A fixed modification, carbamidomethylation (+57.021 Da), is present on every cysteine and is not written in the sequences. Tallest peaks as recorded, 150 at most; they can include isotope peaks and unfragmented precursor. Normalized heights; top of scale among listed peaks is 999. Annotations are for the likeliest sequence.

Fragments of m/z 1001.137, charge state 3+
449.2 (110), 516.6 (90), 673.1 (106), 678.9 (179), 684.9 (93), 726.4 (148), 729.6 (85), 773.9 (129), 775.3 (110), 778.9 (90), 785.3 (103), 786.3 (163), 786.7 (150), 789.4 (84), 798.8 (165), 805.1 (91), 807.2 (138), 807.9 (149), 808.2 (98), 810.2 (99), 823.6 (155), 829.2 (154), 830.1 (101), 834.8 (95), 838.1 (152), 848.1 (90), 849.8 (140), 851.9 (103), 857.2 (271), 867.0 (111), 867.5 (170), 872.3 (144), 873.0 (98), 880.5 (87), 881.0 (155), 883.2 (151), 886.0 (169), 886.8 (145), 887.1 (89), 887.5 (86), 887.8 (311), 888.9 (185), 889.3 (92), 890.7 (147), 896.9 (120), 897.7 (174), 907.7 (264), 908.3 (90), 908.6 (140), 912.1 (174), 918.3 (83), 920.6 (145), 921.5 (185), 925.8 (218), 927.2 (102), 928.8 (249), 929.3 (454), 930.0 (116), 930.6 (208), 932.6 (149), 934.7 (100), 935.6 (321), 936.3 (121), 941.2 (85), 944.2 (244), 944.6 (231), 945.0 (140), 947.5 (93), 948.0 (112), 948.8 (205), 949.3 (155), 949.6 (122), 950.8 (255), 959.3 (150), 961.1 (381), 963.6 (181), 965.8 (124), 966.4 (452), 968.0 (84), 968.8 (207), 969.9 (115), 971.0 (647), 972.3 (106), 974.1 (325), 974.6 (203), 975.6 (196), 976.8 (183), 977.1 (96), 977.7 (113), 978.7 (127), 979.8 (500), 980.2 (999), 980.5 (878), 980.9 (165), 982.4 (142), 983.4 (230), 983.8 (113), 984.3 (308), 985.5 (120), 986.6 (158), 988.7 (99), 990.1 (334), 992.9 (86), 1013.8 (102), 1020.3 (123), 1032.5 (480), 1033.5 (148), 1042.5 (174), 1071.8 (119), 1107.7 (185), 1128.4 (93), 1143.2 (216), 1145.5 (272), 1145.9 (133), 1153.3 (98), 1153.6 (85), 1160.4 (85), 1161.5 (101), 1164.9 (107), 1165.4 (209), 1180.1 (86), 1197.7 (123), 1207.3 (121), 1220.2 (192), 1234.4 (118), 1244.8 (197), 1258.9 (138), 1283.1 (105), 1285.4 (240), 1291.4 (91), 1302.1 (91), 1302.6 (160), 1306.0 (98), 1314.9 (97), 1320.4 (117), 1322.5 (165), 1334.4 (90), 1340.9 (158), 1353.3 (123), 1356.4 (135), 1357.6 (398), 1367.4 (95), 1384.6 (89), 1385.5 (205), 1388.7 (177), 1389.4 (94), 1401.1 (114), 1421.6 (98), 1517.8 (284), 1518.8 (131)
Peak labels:
m/z 789.4: y7+
m/z 918.3: y8+ +E
m/z 1032.5: y9+ +N
m/z 1145.5: y10+ +I
m/z 1388.7: y13+ +SGV
m/z 1517.8: y14+ +E
m/z 823.6: y15++ +K
m/z 896.9: y16++ +M[Oxidation]
m/z 786.3: b7+
m/z 949.3: b8+ +Y
m/z 1356.4: b11+ +MEM[Oxidation]
m/z 929.3: b16++
m/z 985.5: b17++ +I
m/z 1042.5: b18++ +N
m/z 1320.4: b23++
m/z 1384.6: b24++ +E
m/z 1033.5: y9+ M+1
m/z 1518.8: y14+ M+1
Top hit: TREGNDLYMEM[Oxidation]KESGVINEQNLAESK
Conf.: 70%
Other possibilities: TREGNDLYM[Oxidation]EMKESGVINEQNLAESK 15%; TREGNDLYM[Oxidation]EMKESGVINEQNIAESK 15%
Measured neutral mass: 3000.389 Da

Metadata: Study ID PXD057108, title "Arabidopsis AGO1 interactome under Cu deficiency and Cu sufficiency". Species of origin: Arabidopsis thaliana. Recorded for this sample: strain: Col-0; material: seedlings; time: 12 days growth; extract: Strep-Tactin affinity purification of TST-AGO1 complexes. Proteins were cut into peptides with trypsin. Measured on Orbitrap Fusion (CID). MS2 resolution: low (0.5 m/z tolerance).